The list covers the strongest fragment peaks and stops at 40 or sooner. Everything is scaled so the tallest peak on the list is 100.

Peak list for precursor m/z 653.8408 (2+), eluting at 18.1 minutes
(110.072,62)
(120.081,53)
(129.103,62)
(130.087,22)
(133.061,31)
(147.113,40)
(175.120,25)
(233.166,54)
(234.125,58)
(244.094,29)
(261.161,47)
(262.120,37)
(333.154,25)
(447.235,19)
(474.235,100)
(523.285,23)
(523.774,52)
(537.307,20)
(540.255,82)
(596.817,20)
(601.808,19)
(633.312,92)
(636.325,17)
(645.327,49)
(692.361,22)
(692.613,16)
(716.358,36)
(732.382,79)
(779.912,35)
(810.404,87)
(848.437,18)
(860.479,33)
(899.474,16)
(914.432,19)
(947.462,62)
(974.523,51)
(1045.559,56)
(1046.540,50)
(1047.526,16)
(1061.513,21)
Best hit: FIVHGTDGSFVK
How sure: strong, 90%
Formula: C61H91N15O17 | Protein: Oxidoreductase domain protein (DEACI_0486, A0A8S0Y4U3) | Protein positions: 242-253 | Species: Acididesulfobacillus acetoxydans | Residues the ladder does not order: F1-I2, G5-D7, G8-S9
Peak labels: {"147.113": "y1", "537.307": "y5", "810.404": "y8", "947.462": "y9", "474.235": "y9(2+)", "1046.540": "y10", "523.774": "y10(2+)", "261.161": "b2", "914.432": "b9", "1061.513": "b10", "129.103": "y1-18", "130.087": "y1-17", "233.166": "a2", "645.327": "precursor-17(2+)", "110.072": "H immonium", "120.081": "F immonium"}
Probably co-isolated: NFANKVWNASR (2+), giving y1 175.120, b2 262.120, y4 447.235, y5 633.312, y6 732.382, y7 860.479, y8 974.523, y9 1045.559

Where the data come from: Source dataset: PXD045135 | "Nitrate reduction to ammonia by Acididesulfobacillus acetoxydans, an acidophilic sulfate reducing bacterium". The sample comes from Acididesulfobacillus acetoxydans. Conditions of this sample: strain: DSM 29876; material: cells; medium: anoxic basal medium with glycerol and yeast extract; time: mid-exponential phase; treatment: nitrate as electron acceptor (20 mM nitrate). Enzymatic digestion was performed using trypsin. Data were collected with HCD fragmentation on Orbitrap Exploris 480.